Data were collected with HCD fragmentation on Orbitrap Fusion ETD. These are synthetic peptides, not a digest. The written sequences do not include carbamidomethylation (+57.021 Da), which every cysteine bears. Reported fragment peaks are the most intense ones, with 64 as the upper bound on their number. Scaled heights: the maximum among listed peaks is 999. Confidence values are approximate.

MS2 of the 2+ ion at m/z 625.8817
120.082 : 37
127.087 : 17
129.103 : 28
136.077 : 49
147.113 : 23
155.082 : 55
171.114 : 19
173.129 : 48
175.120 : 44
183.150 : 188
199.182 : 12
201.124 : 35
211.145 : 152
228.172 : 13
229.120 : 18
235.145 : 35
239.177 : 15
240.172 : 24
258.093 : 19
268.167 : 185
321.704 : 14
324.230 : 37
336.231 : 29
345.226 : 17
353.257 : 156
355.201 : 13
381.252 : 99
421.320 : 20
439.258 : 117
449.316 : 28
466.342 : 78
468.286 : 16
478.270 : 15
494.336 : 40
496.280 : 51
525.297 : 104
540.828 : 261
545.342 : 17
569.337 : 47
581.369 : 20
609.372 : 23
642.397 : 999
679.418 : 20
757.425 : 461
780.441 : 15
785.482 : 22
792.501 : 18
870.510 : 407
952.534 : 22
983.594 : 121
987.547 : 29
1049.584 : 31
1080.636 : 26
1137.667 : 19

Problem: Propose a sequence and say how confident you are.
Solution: GPLLLDPSLAVR - very high

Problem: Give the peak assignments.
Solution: 175.12 [y1+], 345.23 [y3+], 545.34 [y5+], 642.40 [y6+], 321.70 [y6++], 757.43 [y7+], 870.51 [y8+], 983.59 [y9+], 155.08 [b2+], 268.17 [b3+], 381.25 [b4+], 494.34 [b5+], 127.09 [a2+], 240.17 [a3+], 353.26 [a4+], 466.34 [a5+], 171.11 [int. AV], 173.13 [int. SL-CO], 183.15 [int. PL-CO], 201.12 [int. SL], 211.15 [int. PL], 229.12 [int. LD], 324.23 [int. PLL], 439.26 [int. LLDP], 468.29 [int. PSLAV]

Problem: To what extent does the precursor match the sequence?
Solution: The theoretical value, m/z 625.8770, yields a relative error of +7.5 ppm.